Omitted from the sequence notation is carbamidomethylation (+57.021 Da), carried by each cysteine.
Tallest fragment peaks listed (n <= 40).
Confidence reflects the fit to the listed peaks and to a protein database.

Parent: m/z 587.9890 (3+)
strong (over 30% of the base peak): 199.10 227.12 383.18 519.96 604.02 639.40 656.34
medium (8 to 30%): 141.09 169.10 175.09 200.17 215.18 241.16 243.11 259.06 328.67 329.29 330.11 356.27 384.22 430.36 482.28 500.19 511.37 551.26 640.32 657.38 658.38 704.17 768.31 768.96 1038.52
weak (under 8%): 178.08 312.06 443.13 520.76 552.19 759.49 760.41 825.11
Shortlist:
1) IIEEAPAPGIDPEVRR - 99%
Monoisotopic mass: 1760.9421 Da
Precursor mass error: +1.7 ppm
Share of listed intensity explained: 62%
Bonds covered: 10 of 15
Source protein: Methylcrotonoyl-CoA carboxylase subunit alpha, mitochondrial (Mccc1, Q5I0C3)
Protein's organism: Rattus norvegicus
Residues whose order the peaks leave open: P6-A7, P8-G9, I10-D11, P12-E13, V14-R15
Peak labels: [(175.09, "y1"), (199.10, "a2"), (227.12, "b2"), (243.11, "b4^2"), (328.67, "y5^2"), (356.27, "b3"), (430.36, "y3"), (443.13, "y7^2"), (519.96, "y9^2"), (604.02, "y11^2"), (639.40, "y12^2"), (656.34, "y5"), (657.38, "y5 13C"), (704.17, "y13^2"), (759.49, "y14-18^2"), (768.31, "y14^2"), (825.11, "y15^2"), (1038.52, "y9")]

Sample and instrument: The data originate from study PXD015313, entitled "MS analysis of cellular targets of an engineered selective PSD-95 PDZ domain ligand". Source organism: Rattus norvegicus. Sample details: strain: Sprague-Dawley; material: brain lysate pull-down; extract: streptavidin pull-down, in-gel tryptic digest. Proteolysis: trypsin. Instrument = Orbitrap Fusion Lumos; fragmentation = HCD. Fragment m/z values are accurate only to about 0.5.